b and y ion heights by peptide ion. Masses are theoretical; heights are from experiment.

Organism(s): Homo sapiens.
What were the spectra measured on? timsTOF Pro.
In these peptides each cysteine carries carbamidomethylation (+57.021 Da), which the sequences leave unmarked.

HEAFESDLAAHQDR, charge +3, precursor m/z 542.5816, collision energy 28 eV
267.109,34.9[b2] 278.135,45.3[y4(2+)] 290.146,21.3[y2]
307.632,24.0[b5(2+)] 313.654,27.9[y5(2+)] 338.146,38.0[b3]
349.172,53.9[y6(2+)] 405.714,39.5[y7(2+)] 418.204,50.9[y3]
465.204,30.4[b8(2+)] 485.214,32.2[b4] 500.722,21.8[b9(2+)]
506.744,25.8[y9(2+)] 555.263,59.5[y4] 571.265,15.7[y10(2+)]
604.770,22.5[b11(2+)] 614.257,37.5[b5] 626.300,100.0[y5]
644.799,41.8[y11(2+)] 680.318,24.6[y12(2+)] 697.338,57.5[y6]
701.289,6.3[b6] 726.313,13.2[b13(2+)] 744.839,34.2[y13(2+)]
810.422,42.0[y7] 816.316,38.5[b7] 925.449,19.8[y8]
929.400,24.3[b8] 1000.437,28.6[b9] 1012.481,19.2[y9]
1071.474,12.4[b10] 1141.523,11.1[y10]

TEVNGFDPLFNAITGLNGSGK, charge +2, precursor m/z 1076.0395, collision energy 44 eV
330.166,99.2[b3] 348.188,100.0[y4] 444.209,42.8[b4]
462.231,73.9[y5] 501.230,51.3[b5] 632.336,52.9[y7]
648.299,73.1[b6] 733.384,54.6[y8] 763.326,42.8[b7]
846.468,49.6[y9] 917.505,56.3[y10] 973.463,41.2[b9]
1031.548,21.9[y11] 1178.616,29.4[y12] 1388.753,23.5[y14]

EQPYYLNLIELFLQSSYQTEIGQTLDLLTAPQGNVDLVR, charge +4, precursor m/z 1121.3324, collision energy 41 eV
499.275,61.9[y9(2+)] 502.298,43.5[y4] 681.288,44.8[b5]
698.401,38.9[y13(2+)] 794.372,100.0[b6] 997.543,56.5[y9]
1068.580,37.2[y10] 1169.627,34.3[y11] 1282.711,20.1[y12]
1523.778,8.4[b12]

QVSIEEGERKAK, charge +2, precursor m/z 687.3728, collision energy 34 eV
228.134,100.0[b2] 315.166,54.3[b3] 428.250,26.3[b4]
557.293,24.2[b5] 686.336,34.9[b6] 688.410,62.9[y6]
817.453,24.2[y7] 946.495,32.3[y8] 1146.611,51.1[y10]
1227.633,50.5[b11]

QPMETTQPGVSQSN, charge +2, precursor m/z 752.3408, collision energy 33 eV
435.183,100.0[y4] 587.249,72.0[b5] 591.273,8.3[y6]
688.297,34.1[b6] 688.326,38.6[y7] 816.356,38.6[b7]
1069.498,18.2[b10]

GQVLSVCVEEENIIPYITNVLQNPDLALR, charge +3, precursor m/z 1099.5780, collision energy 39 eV
359.240,100.0[y3] 485.272,46.1[b5] 684.404,69.9[y6]
798.447,64.4[y7] 843.439,34.3[b8] 863.978,95.1[y15(2+)]
920.520,82.5[y16(2+)] 926.505,53.1[y8] 972.482,43.4[b9]
1039.589,42.7[y9] 1101.525,43.4[b10] 1252.701,26.6[y11]
1457.694,33.6[b13]

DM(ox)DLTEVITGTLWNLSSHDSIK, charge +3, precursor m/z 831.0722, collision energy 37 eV
263.070,100.0[b2] 378.097,58.3[b3] 462.256,54.2[y4]
491.181,88.9[b4] 592.228,56.0[b5] 593.796,62.1[y10(2+)]
599.315,38.4[y5] 686.347,19.0[y6] 721.271,33.3[b6]
729.373,11.1[y13(2+)] 773.379,75.4[y7] 779.897,39.8[y14(2+)]
820.339,24.1[b7] 836.439,40.7[y15(2+)] 885.973,31.0[y16(2+)]
886.463,37.5[y8] 950.494,35.2[y17(2+)] 1000.506,32.9[y9]
1001.018,69.0[y18(2+)] 1057.560,13.9[y19(2+)] 1115.073,20.8[y20(2+)]
1186.585,39.4[y10]